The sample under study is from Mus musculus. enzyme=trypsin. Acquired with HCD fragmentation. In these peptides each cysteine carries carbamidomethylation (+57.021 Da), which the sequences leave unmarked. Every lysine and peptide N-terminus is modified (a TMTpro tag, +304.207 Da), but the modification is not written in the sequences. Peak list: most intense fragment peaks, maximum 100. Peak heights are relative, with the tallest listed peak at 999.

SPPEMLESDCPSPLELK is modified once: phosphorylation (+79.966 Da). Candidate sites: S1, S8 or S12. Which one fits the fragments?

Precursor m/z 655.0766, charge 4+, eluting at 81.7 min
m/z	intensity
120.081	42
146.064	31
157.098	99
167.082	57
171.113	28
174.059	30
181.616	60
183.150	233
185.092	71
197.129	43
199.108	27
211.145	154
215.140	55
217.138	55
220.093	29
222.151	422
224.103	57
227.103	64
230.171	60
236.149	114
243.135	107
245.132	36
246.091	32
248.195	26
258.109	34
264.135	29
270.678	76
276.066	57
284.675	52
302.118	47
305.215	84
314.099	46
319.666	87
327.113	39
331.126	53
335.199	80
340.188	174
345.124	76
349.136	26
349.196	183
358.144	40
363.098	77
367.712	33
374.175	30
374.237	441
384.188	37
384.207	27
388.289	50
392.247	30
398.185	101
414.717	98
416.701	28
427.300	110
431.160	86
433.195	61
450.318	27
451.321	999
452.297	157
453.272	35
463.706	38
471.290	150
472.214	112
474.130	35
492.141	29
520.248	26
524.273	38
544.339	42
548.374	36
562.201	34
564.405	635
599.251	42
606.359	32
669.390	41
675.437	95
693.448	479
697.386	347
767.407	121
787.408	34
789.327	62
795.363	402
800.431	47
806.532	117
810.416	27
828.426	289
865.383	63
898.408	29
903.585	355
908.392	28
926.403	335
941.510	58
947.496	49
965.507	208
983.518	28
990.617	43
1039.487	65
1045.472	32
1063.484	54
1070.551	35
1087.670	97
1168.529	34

The modified residue is S1: S[Phospho]PPEMLESDCPSPLELK. The observation of b1 at 472.214, b4 at 795.363 and b5 at 926.403 is consistent with S1 and inconsistent with S8. Looking at b1 at 472.214, b4 at 795.363 and b5 at 926.403, the match is with S1, not with S12.

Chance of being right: 99%
Identified fragments:
451.321	y1
564.405	y2
693.448	y3
806.532	y4
903.585	y5
452.297	y5++
990.617	y6
1087.670	y7
544.339	y7++
472.214	b1
795.363	b4
926.403	b5
1039.487	b6
1168.529	b7
675.437	y3-H2O
471.290	b2-H3PO4
697.386	b4-H3PO4
828.426	b5-H3PO4
908.392	b5-H2O
941.510	b6-H3PO4
1070.551	b7-H3PO4
898.408	a5
157.098	int PS-CO
167.082	int PS-H2O
183.150	int PL-CO
185.092	int PS
199.108	int PE-CO
211.145	int PL
215.140	int LE-CO
217.138	int ML-CO
227.103	int PE
243.135	int LE
245.132	int ML
276.066	int DC
327.113	int CPS-H2O
340.188	int PLE
345.124	int CPS
358.144	int PEM
363.098	int SDC
374.175	int EML
453.272	int PLEL
492.141	int ESDC
524.273	int PSPLE
305.215	cleaved tag